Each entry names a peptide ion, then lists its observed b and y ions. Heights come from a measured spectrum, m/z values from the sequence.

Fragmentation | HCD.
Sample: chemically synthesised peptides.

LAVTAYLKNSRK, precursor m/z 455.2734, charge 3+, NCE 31
	147.113(8) "y1+"
	185.128(35) "b2+"
	284.197(2) "b3+"
	316.696(2) "y5++"
	373.238(5) "y6++"
	390.246(3) "y3+"
	454.769(17) "y7++"
	456.282(8) "b5+"
	490.288(26) "y8++"
	504.289(18) "y4+"
	540.812(71) "y9++"
	590.346(100) "y10++"
	619.345(1) "b6+"
	625.864(73) "y11++"
	632.384(20) "y5+"
	745.468(14) "y6+"
	908.531(9) "y7+"
	979.568(6) "y8+"
	1080.616(4) "y9+"

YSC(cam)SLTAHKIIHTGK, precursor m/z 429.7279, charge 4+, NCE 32
	147.113(19) "y1+"
	204.134(22) "y2+"
	221.624(5) "y4++"
	251.103(17) "b2+"
	305.182(45) "y3+"
	311.859(5) "y8+++"
	335.538(1) "y9+++"
	369.221(5) "y10+++"
	398.756(6) "y7++"
	406.915(2) "y11+++"
	435.926(2) "y12+++"
	442.241(30) "y4+"
	467.285(36) "y8++"
	489.270(17) "y13+++"
	502.804(20) "y9++"
	518.280(5) "y14+++"
	553.327(51) "y10++"
	555.325(25) "y5+"
	609.870(28) "y11++"
	653.385(100) "y12++"
	668.409(35) "y6+"
	733.401(12) "y13++"
	796.504(28) "y7+"
	933.563(12) "y8+"
	1004.600(6) "y9+"
	1105.648(5) "y10+"

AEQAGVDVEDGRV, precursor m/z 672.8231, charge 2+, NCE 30
	201.087(36) "b2+"
	329.146(57) "b3+"
	331.209(28) "y3+"
	400.183(19) "b4+"
	446.236(12) "y4+"
	457.204(11) "b5+"
	556.273(6) "b6+"
	572.783(7) "y11++"
	575.278(31) "y5+"
	674.347(33) "y6+"
	789.374(91) "y7+"
	888.442(23) "y8+"
	945.464(100) "y9+"
	1016.501(73) "y10+"
	1144.559(10) "y11+"

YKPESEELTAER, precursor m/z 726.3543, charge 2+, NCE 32
	175.119(3) "y1+"
	292.166(14) "b2+"
	375.199(2) "y3+"
	389.218(2) "b3+"
	476.246(4) "y4+"
	580.775(38) "y10++"
	589.330(5) "y5+"
	644.823(6) "y11++"
	718.373(5) "y6+"
	847.416(5) "y7+"
	934.448(23) "y8+"
	1063.490(10) "y9+"
	1160.543(100) "y10+"

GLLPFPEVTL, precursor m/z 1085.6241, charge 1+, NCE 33
	132.102(2) "y1+"
	171.113(12) "b2+"
	233.150(17) "y2+"
	284.197(16) "b3+"
	332.218(14) "y3+"
	381.250(10) "b4+"
	461.261(3) "y4+"
	558.313(100) "y5+"
	705.382(12) "y6+"
	802.435(13) "y7+"
	915.519(5) "y8+"
	954.529(5) "b9+"

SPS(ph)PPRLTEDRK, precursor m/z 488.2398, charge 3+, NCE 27
	147.113(2) "y1+"
	185.092(19) "b2+"
	303.214(3) "y2+"
	352.090(3) "b3+"
	418.241(3) "y3+"
	507.788(20) "y8++"
	556.315(100) "y9++"
	761.415(1) "y6+"

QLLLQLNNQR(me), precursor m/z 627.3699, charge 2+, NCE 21
	189.135(8) "y1+"
	242.150(47) "b2+"
	317.193(8) "y2+"
	355.234(54) "b3+"
	393.714(13) "y6++"
	431.236(15) "y3+"
	450.257(27) "y7++"
	468.318(31) "b4+"
	506.799(23) "y8++"
	545.279(60) "y4+"
	563.341(5) "y9++"
	596.377(18) "b5+"
	658.363(90) "y5+"
	709.461(11) "b6+"
	786.422(100) "y6+"
	823.504(4) "b7+"
	899.506(66) "y7+"
	937.547(1) "b8+"
	1012.590(53) "y8+"
	1065.605(1) "b9+"
	1125.674(1) "y9+"

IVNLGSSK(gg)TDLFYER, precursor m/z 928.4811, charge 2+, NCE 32
	175.119(24) "y1+"
	213.160(48) "b2+"
	304.162(14) "y2+"
	327.203(99) "b3+"
	440.287(5) "b4+"
	467.225(28) "y3+"
	497.308(2) "b5+"
	584.340(2) "b6+"
	593.299(4) "y8++"
	614.293(33) "y4+"
	636.815(3) "y9++"
	680.331(5) "y10++"
	708.841(7) "y11++"
	727.377(56) "y5+"
	765.383(13) "y12++"
	822.405(8) "y13++"
	842.404(31) "y6+"
	943.452(61) "y7+"
	1185.590(20) "y8+"
	1272.622(33) "y9+"
	1359.654(39) "y10+"
	1416.675(100) "y11+"
	1529.759(17) "y12+"
	1643.802(15) "y13+"

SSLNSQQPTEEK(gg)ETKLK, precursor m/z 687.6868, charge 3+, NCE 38
	147.113(18) "y1+"
	175.071(29) "b2+"
	260.197(24) "y2+"
	288.155(4) "b3+"
	388.292(9) "y3+"
	402.198(4) "b4+"
	489.230(4) "b5+"
	489.340(17) "y4+"
	610.330(6) "y9++"
	618.382(17) "y5+"
	658.856(49) "y10++"
	722.886(3) "y11++"
	786.915(2) "y12++"
	830.431(6) "y13++"
	860.520(18) "y6+"
	887.453(4) "y14++"
	989.563(21) "y7+"
	1118.605(15) "y8+"
	1219.653(15) "y9+"
	1316.706(100) "y10+"
	1444.764(4) "y11+"

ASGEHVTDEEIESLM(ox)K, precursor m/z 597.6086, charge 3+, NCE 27
	147.113(7) "y1+"
	159.076(11) "b2+"
	294.148(15) "y2+"
	312.157(4) "y5++"
	368.699(18) "y6++"
	399.175(5) "b8++"
	407.232(9) "y3+"
	463.696(12) "b9++"
	482.199(5) "b5+"
	494.264(51) "y4+"
	528.217(24) "b10++"
	581.268(13) "b6+"
	584.759(3) "b11++"
	623.307(100) "y5+"
	649.281(2) "b12++"
	682.315(9) "b7+"
	723.843(2) "y12++"
	736.391(45) "y6+"
	797.342(19) "b8+"
	816.875(13) "y14++"
	860.391(11) "y15++"
	865.434(11) "y7+"
	926.385(30) "b9+"
	994.476(2) "y8+"
	1055.428(71) "b10+"
	1168.512(5) "b11+"
	1210.551(2) "y10+"

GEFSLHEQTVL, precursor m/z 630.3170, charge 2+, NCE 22
	132.102(28) "y1+"
	187.071(12) "b2+"
	231.170(33) "y2+"
	332.218(6) "y3+"
	334.140(5) "b3+"
	421.172(3) "b4+"
	464.712(4) "b8++"
	515.235(62) "b9++"
	534.256(44) "b5+"
	537.285(33) "y9++"
	564.770(82) "b10++"
	726.378(6) "y6+"
	800.357(4) "b7+"
	839.462(3) "y7+"
	926.494(8) "y8+"
	928.416(28) "b8+"
	1029.464(100) "b9+"
	1073.563(9) "y9+"
	1128.532(35) "b10+"

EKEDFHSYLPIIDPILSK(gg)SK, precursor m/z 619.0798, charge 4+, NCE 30
	234.145(9) "y2+"
	443.771(53) "y7++"
	476.283(8) "y3+"
	501.285(6) "y8++"
	562.279(11) "b14+++"
	563.315(47) "y4+"
	575.264(27) "b9++"
	623.791(24) "b10++"
	676.399(100) "y5+"
	680.333(74) "b11++"
	736.875(15) "b12++"
	789.483(15) "y6+"
	794.388(74) "b13++"
	886.536(38) "y7+"
	1001.563(13) "y8+"
	1149.521(16) "b9+"

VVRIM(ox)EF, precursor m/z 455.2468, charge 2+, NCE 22
	166.086(100) "y1+"
	199.144(14) "b2+"
	295.129(6) "y2+"
	308.186(9) "b5++"
	355.245(11) "b3+"
	372.707(27) "b6++"
	442.164(7) "y3+"
	468.329(7) "b4+"
	555.248(4) "y4+"
	615.365(56) "b5+"
	711.349(48) "y5+"
	744.407(63) "b6+"
	810.418(17) "y6+"

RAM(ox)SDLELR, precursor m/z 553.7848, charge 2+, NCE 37
	175.119(46) "y1+"
	228.146(2) "b2+"
	288.203(100) "y2+"
	417.246(3) "y3+"
	530.330(48) "y4+"
	577.240(16) "b5+"
	645.357(13) "y5+"
	690.324(6) "b6+"
	732.389(10) "y6+"
	819.367(20) "b7+"
	932.451(2) "b8+"
	950.461(3) "y8+"